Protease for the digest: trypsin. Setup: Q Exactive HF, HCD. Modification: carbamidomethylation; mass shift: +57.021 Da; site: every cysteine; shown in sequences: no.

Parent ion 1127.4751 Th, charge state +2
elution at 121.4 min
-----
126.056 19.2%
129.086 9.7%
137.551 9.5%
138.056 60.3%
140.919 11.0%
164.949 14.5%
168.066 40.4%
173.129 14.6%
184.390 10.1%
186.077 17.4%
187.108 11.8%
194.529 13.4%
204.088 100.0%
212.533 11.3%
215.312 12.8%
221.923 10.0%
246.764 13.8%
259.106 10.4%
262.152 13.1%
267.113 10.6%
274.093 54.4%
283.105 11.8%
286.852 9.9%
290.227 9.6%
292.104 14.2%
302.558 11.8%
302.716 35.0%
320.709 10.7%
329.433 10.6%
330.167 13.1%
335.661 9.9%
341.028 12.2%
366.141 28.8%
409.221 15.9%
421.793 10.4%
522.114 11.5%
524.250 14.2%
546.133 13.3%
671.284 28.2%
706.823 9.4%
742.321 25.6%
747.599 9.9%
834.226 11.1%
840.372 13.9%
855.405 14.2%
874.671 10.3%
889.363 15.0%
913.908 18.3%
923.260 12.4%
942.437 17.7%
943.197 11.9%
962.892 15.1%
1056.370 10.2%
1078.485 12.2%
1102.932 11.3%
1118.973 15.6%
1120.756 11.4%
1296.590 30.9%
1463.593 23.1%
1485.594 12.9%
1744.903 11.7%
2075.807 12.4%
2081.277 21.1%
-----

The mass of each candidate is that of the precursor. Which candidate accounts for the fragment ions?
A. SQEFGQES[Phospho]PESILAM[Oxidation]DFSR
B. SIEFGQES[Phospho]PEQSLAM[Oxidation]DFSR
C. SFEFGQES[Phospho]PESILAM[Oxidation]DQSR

Option B.

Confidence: very strong, 99%
Peaks accounted for:
y11 1296.59
y5 671.28
y6 742.32
y12 1463.59
y16-H3PO4^2 913.91
y8 942.44
y3 409.22
y16^2 962.89
y15^2 889.36
a2 173.13
y4 524.25
y7 855.41
y15-H3PO4^2 840.37
b3 330.17
y2 262.15
p-H3PO4^2 1078.49